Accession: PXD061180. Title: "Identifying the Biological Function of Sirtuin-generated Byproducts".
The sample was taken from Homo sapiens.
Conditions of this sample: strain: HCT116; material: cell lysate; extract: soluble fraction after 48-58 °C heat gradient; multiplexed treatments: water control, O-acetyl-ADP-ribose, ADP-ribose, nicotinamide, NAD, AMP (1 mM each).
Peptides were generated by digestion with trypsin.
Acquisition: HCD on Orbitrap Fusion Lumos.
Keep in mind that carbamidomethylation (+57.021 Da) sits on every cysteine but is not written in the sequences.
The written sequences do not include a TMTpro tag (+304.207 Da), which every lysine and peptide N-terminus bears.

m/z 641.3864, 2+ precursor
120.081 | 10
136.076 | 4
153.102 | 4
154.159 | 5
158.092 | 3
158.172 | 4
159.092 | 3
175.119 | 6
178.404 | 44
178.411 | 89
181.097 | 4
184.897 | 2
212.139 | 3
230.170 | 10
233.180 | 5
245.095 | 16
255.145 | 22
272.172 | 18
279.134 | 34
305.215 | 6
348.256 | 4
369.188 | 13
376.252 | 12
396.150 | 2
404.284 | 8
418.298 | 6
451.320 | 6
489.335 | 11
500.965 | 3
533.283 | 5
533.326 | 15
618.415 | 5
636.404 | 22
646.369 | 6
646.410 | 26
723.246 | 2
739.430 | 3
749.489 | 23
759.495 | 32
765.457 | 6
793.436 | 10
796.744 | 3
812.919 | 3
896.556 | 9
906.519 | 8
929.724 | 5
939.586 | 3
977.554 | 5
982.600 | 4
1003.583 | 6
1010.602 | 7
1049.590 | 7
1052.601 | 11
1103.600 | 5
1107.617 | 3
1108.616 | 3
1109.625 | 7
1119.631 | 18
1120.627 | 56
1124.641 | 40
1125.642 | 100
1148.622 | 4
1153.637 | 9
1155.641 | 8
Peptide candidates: {"AIFIFNPR": 0.99}
Modified residues: only the fixed ones
Intensity explained: 24%
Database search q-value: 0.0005
Protein: Pre-mRNA-processing-splicing factor 8 (PRPF8, Q6P2Q9)
Measured neutral mass: 1280.758 Da
Termini: one end was not made by the enzyme
Residues whose order the peaks leave open: none
Fragment assignments: 120.081 = immonium F, 158.092 = y1-17, 175.119 = y1, 255.145 = y2-17, 272.172 = y2, 305.215 = tag ion, 348.256 = a1, 369.188 = y3-17, 376.252 = b1, 489.335 = b2, 533.283 = y4, 636.404 = b3, 646.369 = y5, 749.489 = b4, 793.436 = y6, 896.556 = b5, 906.519 = y7, 982.600 = a6, 1010.602 = b6